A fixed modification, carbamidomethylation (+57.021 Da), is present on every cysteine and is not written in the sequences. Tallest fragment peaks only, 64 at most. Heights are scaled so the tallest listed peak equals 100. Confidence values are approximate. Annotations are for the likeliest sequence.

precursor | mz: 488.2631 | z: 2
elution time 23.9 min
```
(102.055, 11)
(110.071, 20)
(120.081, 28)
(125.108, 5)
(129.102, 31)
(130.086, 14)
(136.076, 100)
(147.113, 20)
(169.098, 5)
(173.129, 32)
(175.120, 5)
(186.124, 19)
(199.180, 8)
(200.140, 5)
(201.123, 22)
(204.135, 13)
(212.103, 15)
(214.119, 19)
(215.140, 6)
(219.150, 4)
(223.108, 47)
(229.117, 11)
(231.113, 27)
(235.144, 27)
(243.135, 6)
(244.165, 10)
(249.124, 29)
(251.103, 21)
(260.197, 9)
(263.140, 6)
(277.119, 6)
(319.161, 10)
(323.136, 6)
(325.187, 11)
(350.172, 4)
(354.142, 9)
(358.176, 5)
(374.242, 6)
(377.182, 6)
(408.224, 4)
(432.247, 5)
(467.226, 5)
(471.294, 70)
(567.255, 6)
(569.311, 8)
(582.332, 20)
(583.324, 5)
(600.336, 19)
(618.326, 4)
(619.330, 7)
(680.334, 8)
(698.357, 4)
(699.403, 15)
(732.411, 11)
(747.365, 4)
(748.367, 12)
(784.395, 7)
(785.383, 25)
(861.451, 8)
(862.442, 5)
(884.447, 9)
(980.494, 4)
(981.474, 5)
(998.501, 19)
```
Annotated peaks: 147.11 -> y1 +K, 260.20 -> y2 +I, 374.24 -> y3 +N, 471.29 -> y4 +P, 600.34 -> y5 +E, 699.40 -> y6 +V, 277.12 -> b2 +EF, 129.10 -> y1-H2O, 130.09 -> y1-NH3, 358.18 -> b3-H2O, 102.06 -> a1, 249.12 -> a2, 325.19 -> int(PNI), 120.08 -> immonium F
Matches:
* EFVEPNIK (99%)
PTMs: none
Elemental formula: C45H70N10O14
Precursor error: +4.5 ppm
Bonds covered: 6 of 7
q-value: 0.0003
Order taken from the database: E1-F2

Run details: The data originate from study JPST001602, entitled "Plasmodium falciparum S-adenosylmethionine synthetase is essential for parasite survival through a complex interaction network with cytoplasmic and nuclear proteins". The sample: organism: Plasmodium falciparum; strain: NF54; extract: streptavidin pull-down of biotinylated proteins; method: nanoLC-MS/MS Orbitrap Exploris 480 DDA positive mode. The proteins underwent trypsin digestion. Dissociation method: HCD.